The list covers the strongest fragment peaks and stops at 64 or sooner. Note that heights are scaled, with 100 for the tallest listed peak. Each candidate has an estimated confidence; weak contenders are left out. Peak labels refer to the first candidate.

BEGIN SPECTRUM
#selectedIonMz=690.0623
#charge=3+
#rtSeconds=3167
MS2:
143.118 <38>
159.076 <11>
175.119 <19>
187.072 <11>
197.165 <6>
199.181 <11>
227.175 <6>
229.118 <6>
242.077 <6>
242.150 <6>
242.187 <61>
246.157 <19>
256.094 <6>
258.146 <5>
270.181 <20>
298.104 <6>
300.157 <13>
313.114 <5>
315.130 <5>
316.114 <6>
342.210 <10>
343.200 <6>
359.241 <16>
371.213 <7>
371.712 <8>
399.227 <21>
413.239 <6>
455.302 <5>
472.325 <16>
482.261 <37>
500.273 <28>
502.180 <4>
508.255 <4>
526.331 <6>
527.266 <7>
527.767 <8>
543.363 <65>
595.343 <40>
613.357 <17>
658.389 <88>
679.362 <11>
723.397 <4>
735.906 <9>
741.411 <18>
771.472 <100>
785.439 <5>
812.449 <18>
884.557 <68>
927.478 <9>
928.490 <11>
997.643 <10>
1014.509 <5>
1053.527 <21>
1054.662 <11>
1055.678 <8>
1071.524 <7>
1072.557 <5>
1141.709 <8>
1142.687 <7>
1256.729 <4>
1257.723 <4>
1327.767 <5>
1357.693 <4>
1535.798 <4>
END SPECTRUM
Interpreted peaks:
y1 +R	175.119
y2 +A	246.157
y3 +L	359.241
y4 +L	472.325
y5 +A	543.363
y6 +D	658.389
y7 +L	771.472
y8 +L	884.557
y9 +L	997.643
y10 +G	1054.662
y11 +S	1141.709
y12 +D	1256.729
y13 +A	1327.767
b2 +[Carbamidomethyl]-LV	270.181
b3 +E	399.227
b4 +T	500.273
b5 +L	613.357
b6 +Q	741.411
b7 +A	812.449
b8 +D	927.478
b9 +S	1014.509
b10 +G	1071.524
y3-NH3	342.210
y4-NH3	455.302
y5-NH3	526.331
b4-H2O	482.261
b5-H2O	595.343
b6-H2O	723.397
b10-H2O	1053.527
a1	143.118
a2	242.187
internal-AD-CO	159.076
internal-AD	187.072
internal-LL-CO	199.181
internal-LL	227.175
internal-VE	229.118
internal-LQ	242.150
internal-SGL	258.146
internal-LDA	300.157
internal-QAD	315.130
internal-TLQ	343.200
internal-LLDA	413.239
y12 isotope	1257.723
Sequence: [Carbamidomethyl]-LVETLQADSGLLLDALLAR 70%
Observed mass: 2067.165 Da

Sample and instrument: In terms of species, the sample is from Sus scrofa domesticus. Sample conditions: material: decellularized heart extracellular matrix hydrogel. Digested with trypsin. Spectra were recorded on Q Exactive HF using HCD fragmentation.